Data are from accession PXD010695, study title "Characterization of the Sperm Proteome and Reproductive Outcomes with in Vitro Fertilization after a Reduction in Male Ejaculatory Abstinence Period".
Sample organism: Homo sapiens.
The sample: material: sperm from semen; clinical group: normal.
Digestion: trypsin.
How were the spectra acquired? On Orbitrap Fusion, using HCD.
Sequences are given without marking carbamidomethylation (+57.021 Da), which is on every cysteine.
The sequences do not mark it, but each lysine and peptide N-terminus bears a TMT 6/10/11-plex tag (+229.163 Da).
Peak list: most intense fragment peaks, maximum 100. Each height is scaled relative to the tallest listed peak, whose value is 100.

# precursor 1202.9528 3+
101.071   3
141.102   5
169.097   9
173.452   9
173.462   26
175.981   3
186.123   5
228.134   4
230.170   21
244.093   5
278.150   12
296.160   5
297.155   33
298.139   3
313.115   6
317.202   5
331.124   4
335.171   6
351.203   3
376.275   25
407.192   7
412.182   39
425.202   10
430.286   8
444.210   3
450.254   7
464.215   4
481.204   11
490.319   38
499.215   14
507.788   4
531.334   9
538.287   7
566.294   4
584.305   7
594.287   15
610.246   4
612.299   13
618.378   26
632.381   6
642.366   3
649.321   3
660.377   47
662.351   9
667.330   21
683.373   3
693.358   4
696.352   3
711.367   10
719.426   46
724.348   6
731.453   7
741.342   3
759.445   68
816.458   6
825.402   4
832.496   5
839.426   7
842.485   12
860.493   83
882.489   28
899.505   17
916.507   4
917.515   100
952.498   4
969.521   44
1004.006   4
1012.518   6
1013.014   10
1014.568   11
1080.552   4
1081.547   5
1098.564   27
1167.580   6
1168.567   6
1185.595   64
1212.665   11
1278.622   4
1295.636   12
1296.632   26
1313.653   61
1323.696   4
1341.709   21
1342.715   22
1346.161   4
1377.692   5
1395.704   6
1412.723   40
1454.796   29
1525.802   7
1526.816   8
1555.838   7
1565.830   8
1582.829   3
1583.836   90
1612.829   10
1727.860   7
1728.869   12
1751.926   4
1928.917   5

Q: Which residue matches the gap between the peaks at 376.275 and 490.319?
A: The step is 114.044; asparagine (N) has residue mass 114.043 and matches it.

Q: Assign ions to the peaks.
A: 376.275 = y1+ +K; 490.319 = y2+ +N; 618.378 = y3+ +Q; 719.426 = y4+ +T; 882.489 = y5+ +Y; 969.521 = y6+ +S; 1098.564 = y7+ +E; 1185.595 = y8+ +S; 1313.653 = y9+ +Q; 1412.723 = y10+ +V; 1525.802 = y11+ +L; 1612.829 = y12+ +S; 1727.860 = y13+ +D; 1012.518 = y16++ +PAQ; 317.202 = b1+ +S; 430.286 = b2+ +L; 531.334 = b3+ +T; 660.377 = b4+ +E; 759.445 = b5+ +V; 860.493 = b6+ +T; 917.515 = b7+ +G; 1014.568 = b8+ +P; 1212.665 = b10+ +PT; 1341.709 = b11+ +E; 1454.796 = b12+ +L; 1583.836 = b13+ +E; 1751.926 = b15+ +PA; 952.498 = y6-NH3+; 1080.552 = y7-H2O+; 1167.580 = y8-H2O+; 1168.567 = y8-NH3+; 1295.636 = y9-H2O+; 1296.632 = y9-NH3+; 1395.704 = y10-NH3+; 1004.006 = y16-NH3++; 642.366 = b4-H2O+; 842.485 = b6-H2O+; 899.505 = b7-H2O+; 1323.696 = b11-H2O+; 1565.830 = b13-H2O+; 632.381 = a4+; 731.453 = a5+; 832.496 = a6+; 1555.838 = a13+; 141.102 = internal PA-CO; 169.097 = internal PA; 228.134 = internal VQ; 244.093 = internal QD; 278.150 = internal PPT-H2O; 296.160 = internal PPT; 297.155 = internal PAQ; 298.139 = internal EPA; 313.115 = internal QDS-H2O; 331.124 = internal QDS; 412.182 = internal PAQD; 425.202 = internal PPTE; 444.210 = internal QDSL; 499.215 = internal PAQDS; 538.287 = internal PPTEL; 612.299 = internal PAQDSL; 667.330 = internal PPTELE; 101.071 = Imm-Q; 230.170 = intact tag; 1013.014 = y16++ 13C; 1081.547 = y7-H2O+ 13C; 1342.715 = b11+ 13C; 1526.816 = y11+ 13C; 1728.869 = y13+ 13C

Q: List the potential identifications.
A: SLTEVTGPPTELEPAQDSLVQSESYTQNK
Est. probability: 0.99

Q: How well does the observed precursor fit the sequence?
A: The mass error is +0.3 ppm, as the calculated m/z is 1202.9524.

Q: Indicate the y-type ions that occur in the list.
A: y1, y2, y3, y4, y5, y6, y7, y8, y9, y10, y11, y12, y13 and y16.

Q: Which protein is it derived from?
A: Leucine-rich repeat-containing protein 37A (LRRC37A, A6NMS7), residues 786 to 814; the same sequence is also encoded elsewhere (other genes: 2).

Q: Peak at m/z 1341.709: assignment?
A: Peak m/z 1341.709 -> b11+: the first 11 residues (SLTEVTGPPTE), charge 1+.